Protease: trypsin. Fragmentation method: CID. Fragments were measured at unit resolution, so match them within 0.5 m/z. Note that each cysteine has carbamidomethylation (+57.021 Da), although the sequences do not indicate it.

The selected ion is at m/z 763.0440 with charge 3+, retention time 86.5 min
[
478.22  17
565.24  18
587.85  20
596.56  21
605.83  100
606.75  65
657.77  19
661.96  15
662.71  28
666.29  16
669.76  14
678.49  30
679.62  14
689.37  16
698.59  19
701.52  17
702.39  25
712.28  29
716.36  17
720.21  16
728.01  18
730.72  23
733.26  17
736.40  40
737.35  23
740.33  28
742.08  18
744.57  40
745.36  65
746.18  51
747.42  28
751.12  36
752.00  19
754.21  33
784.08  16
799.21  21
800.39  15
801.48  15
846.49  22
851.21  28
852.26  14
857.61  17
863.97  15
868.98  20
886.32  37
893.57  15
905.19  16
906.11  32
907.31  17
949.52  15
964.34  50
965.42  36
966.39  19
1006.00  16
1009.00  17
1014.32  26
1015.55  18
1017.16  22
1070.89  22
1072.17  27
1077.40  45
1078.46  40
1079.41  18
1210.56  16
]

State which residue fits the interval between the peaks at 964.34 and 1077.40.
A difference of 113.06 is observed; it matches leucine or isoleucine (L/I), residue mass 113.08.

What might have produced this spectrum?
LAMQEFMILPVGASSFSEAMK (0.99)

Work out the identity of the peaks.
  478.22 y4+
  565.24 y5+
  712.28 y6+
  799.21 y7+
  886.32 y8+
  1014.32 y10+
  1210.56 y12+
  605.83 y12++
  662.71 y13++
  720.21 b6+
  851.21 b7+
  964.34 b8+
  1077.40 b9+
  587.85 b10++
  701.52 b13++
  745.36 b14++
  1070.89 b20++
  852.26 b7+ 13C
  965.42 b8+ 13C

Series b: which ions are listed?
b6, b7, b8, b9, b10, b13, b14 and b20.

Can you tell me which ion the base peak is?
The annotation at m/z 605.83 is y12++, which stands for the last 12 residues (PVGASSFSEAMK), charge 2+.